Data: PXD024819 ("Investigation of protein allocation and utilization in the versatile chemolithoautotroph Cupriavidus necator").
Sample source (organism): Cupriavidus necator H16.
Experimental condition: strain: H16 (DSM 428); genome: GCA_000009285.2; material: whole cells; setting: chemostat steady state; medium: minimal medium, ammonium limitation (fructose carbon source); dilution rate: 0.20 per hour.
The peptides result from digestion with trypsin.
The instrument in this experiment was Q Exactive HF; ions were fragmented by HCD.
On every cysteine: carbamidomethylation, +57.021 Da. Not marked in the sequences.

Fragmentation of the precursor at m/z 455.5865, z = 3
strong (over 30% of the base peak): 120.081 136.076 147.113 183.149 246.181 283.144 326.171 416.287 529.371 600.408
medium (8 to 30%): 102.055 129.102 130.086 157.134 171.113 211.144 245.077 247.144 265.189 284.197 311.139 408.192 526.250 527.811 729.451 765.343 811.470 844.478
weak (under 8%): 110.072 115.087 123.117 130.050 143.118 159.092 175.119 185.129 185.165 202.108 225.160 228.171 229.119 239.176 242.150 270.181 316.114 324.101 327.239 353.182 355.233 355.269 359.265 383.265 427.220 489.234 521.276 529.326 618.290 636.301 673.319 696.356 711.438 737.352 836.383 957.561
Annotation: 147.113 -> y1; 246.181 -> y2; 359.265 -> y3; 416.287 -> y4; 529.371 -> y5; 265.189 -> y5(2+); 600.408 -> y6; 729.451 -> y7; 844.478 -> y8; 957.561 -> y9; 527.811 -> y10(2+); 311.139 -> b2; 408.192 -> b3; 521.276 -> b4; 636.301 -> b5; 765.343 -> b6; 836.383 -> b7; 129.102 -> y1-H2O; 130.086 -> y1-NH3; 228.171 -> y2-H2O; 711.438 -> y7-H2O; 618.290 -> b5-H2O; 283.144 -> a2; 737.352 -> a6; 143.118 -> LG-CO internal; 157.134 -> AL-CO internal; 171.113 -> LG internal; 183.149 -> PI-CO internal; 185.129 -> AL internal; 211.144 -> PI internal; 229.119 -> ID internal; 242.150 -> ALG internal; 245.077 -> DE internal; 270.181 -> GLV internal; 284.197 -> LGL internal; 316.114 -> DEA internal; 326.171 -> PID internal; 355.233 -> ALGL internal; 383.265 -> LGLV internal; 489.234 -> YPID internal; 526.250 -> PIDEA internal; 102.055 -> E immonium; 120.081 -> F immonium; 136.076 -> Y immonium
Top hit: FYPIDEALGLVK
Confidence in the match: almost certain, 99%
Could also be: none close
Mods: none
Intensity explained: 89%
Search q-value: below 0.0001
Source protein: Large ribosomal subunit protein uL1 (rplA, Q0K603)
Neutral mass: 1363.738 Da
Stretches of unproven order: F1-Y2